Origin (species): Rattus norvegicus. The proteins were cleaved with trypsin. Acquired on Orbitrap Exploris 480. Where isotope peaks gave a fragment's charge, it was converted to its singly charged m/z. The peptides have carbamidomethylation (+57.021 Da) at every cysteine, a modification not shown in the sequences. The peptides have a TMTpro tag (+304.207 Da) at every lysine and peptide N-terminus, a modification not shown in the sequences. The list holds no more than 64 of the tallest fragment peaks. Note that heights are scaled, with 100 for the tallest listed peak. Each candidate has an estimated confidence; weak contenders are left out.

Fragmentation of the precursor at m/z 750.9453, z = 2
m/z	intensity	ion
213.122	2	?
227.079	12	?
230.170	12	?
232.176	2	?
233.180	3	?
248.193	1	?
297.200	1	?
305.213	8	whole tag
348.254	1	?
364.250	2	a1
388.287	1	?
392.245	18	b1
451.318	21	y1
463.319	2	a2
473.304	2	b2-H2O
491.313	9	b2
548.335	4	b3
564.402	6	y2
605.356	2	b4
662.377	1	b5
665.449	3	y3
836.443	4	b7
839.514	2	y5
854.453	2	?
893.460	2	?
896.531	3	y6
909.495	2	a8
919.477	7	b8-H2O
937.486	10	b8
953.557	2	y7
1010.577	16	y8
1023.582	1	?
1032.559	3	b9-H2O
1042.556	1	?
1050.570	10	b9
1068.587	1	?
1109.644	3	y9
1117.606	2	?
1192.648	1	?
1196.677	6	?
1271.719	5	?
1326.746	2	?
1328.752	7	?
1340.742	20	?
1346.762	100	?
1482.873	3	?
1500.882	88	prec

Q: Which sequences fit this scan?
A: SVGGGSSTIK, 99%

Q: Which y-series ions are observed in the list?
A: y1, y2, y3, y5, y6, y7, y8 and y9.

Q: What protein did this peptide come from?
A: Keratin, type II cytoskeletal 6A (KRT6A, P02538, Homo sapiens), residues 541 to 550 (not unique: other genes encoding it, 1).